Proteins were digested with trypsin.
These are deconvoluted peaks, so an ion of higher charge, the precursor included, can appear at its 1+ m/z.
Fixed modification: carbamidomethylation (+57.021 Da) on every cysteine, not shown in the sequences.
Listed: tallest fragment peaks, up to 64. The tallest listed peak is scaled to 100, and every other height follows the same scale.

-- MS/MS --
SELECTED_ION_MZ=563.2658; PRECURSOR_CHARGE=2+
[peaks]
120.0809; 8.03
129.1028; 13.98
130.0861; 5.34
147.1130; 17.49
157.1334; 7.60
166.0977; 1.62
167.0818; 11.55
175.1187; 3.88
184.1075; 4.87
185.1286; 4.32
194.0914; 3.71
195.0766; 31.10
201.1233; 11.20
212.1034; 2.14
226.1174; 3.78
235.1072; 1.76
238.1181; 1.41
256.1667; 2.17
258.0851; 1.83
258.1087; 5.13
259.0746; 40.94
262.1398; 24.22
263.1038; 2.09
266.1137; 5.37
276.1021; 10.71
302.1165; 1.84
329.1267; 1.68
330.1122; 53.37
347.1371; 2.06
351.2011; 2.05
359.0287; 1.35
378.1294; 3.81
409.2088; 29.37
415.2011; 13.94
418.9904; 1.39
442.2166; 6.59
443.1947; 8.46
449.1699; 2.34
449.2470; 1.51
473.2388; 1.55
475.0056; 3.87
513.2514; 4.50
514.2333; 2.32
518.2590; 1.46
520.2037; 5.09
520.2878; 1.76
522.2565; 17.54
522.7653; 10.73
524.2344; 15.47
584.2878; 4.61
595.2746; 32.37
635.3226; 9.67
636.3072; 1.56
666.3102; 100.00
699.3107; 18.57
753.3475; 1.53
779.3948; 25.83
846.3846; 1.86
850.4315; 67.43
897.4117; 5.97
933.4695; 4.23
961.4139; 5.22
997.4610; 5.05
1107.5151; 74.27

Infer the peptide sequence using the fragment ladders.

With a charge of 2+, the precursor at m/z 563.2658 amounts to 1124.517 Da as a neutral molecule.

The y-ion series, read from the C-terminus, with a start of 19.018 (water plus a proton):
y1 147.1130: +128.0952 = K
y2 262.1398: +115.0268 = D
y3 409.2088: +147.0690 = F
y4 524.2344: +115.0256 = D
y5 595.2746: +71.0402 = A
y6 666.3102: +71.0356 = A
y7 779.3948: +113.0846 = L/I
y8 850.4315: +71.0367 = A
y9 997.4610: +147.0295 = M(+15.99)
The gap from the last y ion to the whole peptide (MH+) is 128.06, which corresponds to Q

In the b series, reading runs from the N-terminus and begins at a proton (1.007):
b2 276.1021: +275.0948 = a gap (could be M(+15.99) + Q, in either order)
b3 347.1371: +71.0350 = A

The matching sequence is QM[Oxidation]AIAADFDK, which has a calculated mass of 1124.517 Da. The ladders do not distinguish L from I.

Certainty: secure, 99%
Annotated peaks: 120.0809 [Imm-F], 129.1028 [y1-H2O], 130.0861 [y1-NH3], 147.1130 [y1], 157.1334 [internal-AI-CO], 185.1286 [internal-AI], 212.1034 [b2-CH4SO], 235.1072 [internal-DF-CO], 256.1667 [internal-AIA], 258.1087 [internal-AAD], 259.0746 [b2-NH3], 262.1398 [y2], 263.1038 [internal-DF], 276.1021 [b2], 329.1267 [b3-H2O], 330.1122 [b3-NH3], 347.1371 [b3], 378.1294 [internal-DFD], 409.2088 [y3], 442.2166 [b4-H2O], 443.1947 [b4-NH3], 449.1699 [internal-ADFD], 513.2514 [b5-H2O], 514.2333 [b5-NH3], 524.2344 [y4], 584.2878 [b6-H2O], 595.2746 [y5], 666.3102 [y6], 699.3107 [b7-H2O], 779.3948 [y7], 846.3846 [b8-H2O], 850.4315 [y8], 933.4695 [y9-CH4SO], 961.4139 [b9-H2O], 997.4610 [y9]